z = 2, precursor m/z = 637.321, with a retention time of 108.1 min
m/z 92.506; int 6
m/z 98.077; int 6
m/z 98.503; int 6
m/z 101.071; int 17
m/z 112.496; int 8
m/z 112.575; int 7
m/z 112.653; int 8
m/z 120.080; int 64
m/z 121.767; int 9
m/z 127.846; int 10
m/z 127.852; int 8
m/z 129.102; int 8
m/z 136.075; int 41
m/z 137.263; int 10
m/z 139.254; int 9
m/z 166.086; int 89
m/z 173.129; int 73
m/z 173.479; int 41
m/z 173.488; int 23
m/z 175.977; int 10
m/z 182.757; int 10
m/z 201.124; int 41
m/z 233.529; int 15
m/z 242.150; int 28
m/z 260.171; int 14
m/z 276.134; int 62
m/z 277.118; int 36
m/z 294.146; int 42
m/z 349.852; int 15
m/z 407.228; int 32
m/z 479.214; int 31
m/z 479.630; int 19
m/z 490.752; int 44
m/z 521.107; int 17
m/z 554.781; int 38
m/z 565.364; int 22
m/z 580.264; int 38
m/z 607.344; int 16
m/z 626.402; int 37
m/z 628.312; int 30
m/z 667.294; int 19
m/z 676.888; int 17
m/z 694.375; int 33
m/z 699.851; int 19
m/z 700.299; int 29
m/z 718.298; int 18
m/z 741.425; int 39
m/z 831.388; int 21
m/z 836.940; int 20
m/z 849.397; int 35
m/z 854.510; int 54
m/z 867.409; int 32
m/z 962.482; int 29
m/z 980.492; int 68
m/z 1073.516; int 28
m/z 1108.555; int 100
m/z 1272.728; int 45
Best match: SLYDTSSLLQF
Certainty: firm
Close rivals: none in contention
Modifications: none
Cleavages seen: 7 of 10
From protein: Echinoderm microtubule-associated protein-like 1 (EML1, O00423)
Residues: 10-20
Neutral mass: 1272.627 Da
Identified fragments: 101.07 = immonium Q, 120.08 = immonium F, 136.08 = immonium Y, 166.09 = y1, 173.13 = a2, 201.12 = b2, 242.15 = internal LQ, 276.13 = y2-H2O, 277.12 = y2-NH3, 294.15 = y2, 407.23 = y3, 479.21 = b4, 580.26 = b5, 607.34 = y5, 628.31 = precursor-H2O^2, 667.29 = b6, 694.38 = y6, 849.40 = b8-H2O, 867.41 = b8, 962.48 = b9-H2O, 980.49 = b9, 1073.52 = y9, 1108.56 = b10

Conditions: Origin (species): Homo sapiens. Sample conditions: run type: fraction series; strain: SK-N-MC expressing HLA-A*02:01; material: cells; health: Ewing sarcoma; treatment: untreated; extract: HLA class I peptides (bb7.2 immunoprecipitation); fraction: 6. There was no protease digestion in this experiment. Data acquired on Orbitrap Fusion.